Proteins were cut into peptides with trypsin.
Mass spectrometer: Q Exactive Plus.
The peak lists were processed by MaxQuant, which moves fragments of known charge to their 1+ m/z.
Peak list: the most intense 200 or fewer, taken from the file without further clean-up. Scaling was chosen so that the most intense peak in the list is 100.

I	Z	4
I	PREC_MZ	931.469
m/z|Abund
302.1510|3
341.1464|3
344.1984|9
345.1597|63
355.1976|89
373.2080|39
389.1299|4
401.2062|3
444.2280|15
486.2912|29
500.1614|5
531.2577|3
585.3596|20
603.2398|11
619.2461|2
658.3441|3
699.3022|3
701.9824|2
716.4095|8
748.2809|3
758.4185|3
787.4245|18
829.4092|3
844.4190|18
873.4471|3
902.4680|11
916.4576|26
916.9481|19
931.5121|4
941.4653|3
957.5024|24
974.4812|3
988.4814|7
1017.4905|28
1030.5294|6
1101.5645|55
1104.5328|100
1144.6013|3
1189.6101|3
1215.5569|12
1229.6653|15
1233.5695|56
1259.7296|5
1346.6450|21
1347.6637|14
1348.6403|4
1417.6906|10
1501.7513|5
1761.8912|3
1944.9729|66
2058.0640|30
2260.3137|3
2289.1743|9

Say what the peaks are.
y_3 +EPK 373.2080, y_4 +I 486.2912, y_5 +V 585.3596, y_6 +M 716.4095, y_7 +A 787.4245, y_8 +D 902.4680, y_9 +D 1017.4905, y_10 +S 1104.5328, y_11 +E 1233.5695, y_12 +L 1346.6450, y_13 +A 1417.6906, b_3 +NMV 345.1597, b_4 +V 444.2280, b_5 +S 531.2577, b_7 +KV 758.4185, b_8 +D 873.4471, b_9 +D 988.4814, b_10 +I 1101.5645, b_11 +K 1229.6653, b_16++ 916.4576, b_17 +L 1944.9729, b_18 +I 2058.0640, y_3-H2O 355.1976, y_11-H2O 1215.5569, y_16-NH3 1761.8912, b_20-NH3 2289.1743, b_20-H2O++ 1144.6013, int(AMV) 302.1510, int(PEN) 341.1464, int(MVI) 344.1984, int(SDDA) 389.1299, int(ALES) 401.2062, int(PENFD) 603.2398

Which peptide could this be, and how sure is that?
NMVVSKVDDIKPENFDLIFTALESDDAMVIEPK, almost certain

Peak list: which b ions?
b3, b4, b5, b7, b8, b9, b10, b11, b16, b17 and b18.

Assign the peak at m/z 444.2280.
The peak at m/z 444.2280 is the ion b_4, which here means the first 4 residues (NMVV), charge 1+.

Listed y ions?
y3, y4, y5, y6, y7, y8, y9, y10, y11, y12 and y13.

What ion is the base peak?
The peak at m/z 1104.5328 comes from y_10, that is, the last 10 residues (SDDAMVIEPK), charge 1+.